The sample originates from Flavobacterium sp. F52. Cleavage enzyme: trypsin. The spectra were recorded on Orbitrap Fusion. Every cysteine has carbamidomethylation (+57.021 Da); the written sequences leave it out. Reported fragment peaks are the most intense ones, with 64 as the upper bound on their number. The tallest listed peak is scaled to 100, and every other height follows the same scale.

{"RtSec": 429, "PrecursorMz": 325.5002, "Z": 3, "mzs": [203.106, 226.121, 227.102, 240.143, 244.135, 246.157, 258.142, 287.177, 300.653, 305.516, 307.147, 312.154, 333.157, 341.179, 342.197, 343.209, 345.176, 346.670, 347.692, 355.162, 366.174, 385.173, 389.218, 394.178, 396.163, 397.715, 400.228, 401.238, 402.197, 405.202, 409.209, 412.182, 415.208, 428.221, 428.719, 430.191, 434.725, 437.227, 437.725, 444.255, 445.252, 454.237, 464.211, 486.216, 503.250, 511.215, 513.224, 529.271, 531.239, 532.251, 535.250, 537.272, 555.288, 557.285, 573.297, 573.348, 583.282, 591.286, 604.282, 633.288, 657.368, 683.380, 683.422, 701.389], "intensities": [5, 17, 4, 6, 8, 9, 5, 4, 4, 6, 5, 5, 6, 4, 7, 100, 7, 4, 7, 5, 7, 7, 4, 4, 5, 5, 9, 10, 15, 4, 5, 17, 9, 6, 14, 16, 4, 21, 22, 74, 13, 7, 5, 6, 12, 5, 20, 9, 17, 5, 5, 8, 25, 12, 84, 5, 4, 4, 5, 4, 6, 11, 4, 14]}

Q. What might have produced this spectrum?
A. TGDKETPAR - very strong, 99%

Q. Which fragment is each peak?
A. y3 at 343.209, y5 at 573.297, y4 at 444.255, y5-H2O at 555.288, y8++ M+1 at 437.725, y8++ at 437.227, b5-H2O at 513.224, b5 at 531.239, int. GDKE at 430.191, b4 at 402.197, y6 at 701.389, y6-H2O at 683.380, y2 at 246.157, y6-H2O++ at 342.197, b4-NH3 at 385.173, y8-H2O++ at 428.221, int. KE at 258.142

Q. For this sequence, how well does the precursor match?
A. The calculated m/z comes out at 325.5016, for an error of -4.2 ppm.

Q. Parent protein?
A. OmpA/MotB domain-containing protein (NU08_1681, A0A444W0M4, Flavobacterium anhuiense), residues 384 to 392.